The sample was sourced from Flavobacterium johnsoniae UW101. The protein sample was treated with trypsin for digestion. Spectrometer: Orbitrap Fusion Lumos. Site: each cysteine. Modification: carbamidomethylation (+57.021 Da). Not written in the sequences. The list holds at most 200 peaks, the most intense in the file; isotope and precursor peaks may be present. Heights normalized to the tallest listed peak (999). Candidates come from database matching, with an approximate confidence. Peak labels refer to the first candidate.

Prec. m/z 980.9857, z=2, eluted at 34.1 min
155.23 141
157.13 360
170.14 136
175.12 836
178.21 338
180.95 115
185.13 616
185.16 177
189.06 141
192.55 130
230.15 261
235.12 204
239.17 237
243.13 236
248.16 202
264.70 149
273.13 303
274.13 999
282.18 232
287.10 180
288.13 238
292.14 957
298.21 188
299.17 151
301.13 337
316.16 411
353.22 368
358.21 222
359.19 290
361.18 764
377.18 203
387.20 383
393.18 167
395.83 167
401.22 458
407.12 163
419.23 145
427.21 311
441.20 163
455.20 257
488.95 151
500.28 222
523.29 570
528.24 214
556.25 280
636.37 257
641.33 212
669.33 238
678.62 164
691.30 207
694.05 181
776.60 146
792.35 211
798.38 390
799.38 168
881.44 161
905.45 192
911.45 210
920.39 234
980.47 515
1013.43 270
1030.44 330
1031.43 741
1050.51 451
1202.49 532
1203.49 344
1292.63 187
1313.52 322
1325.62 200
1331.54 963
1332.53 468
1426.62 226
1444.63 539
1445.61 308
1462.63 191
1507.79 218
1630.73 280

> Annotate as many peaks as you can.
248.16 y2 +TK, 523.29 y4 +FQ, 636.37 y5 +I, 1050.51 y9, 1292.63 y11 +EI, 292.14 b3 +GPH, 455.20 b4 +Y, 556.25 b5 +T, 669.33 b6 +L, 798.38 b7 +E, 911.45 b8 +I, 1325.62 b12, 230.15 y2-H2O, 358.21 y3-H2O, 359.19 y3-NH3, 274.13 b3-H2O, 427.21 a4, 287.10 internal GND, 377.18 internal FQT, 799.38 b7 M+1

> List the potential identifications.
GPHYTLEIGNDQIFQTK, confident

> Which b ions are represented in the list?
b3, b4, b5, b6, b7, b8 and b12.

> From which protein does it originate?
ATP-dependent zinc metalloprotease FtsH (ftsH, A5FGN4), residues 98 to 114.

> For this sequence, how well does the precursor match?
Calculation gives m/z 980.9918, hence an error of -6.2 ppm.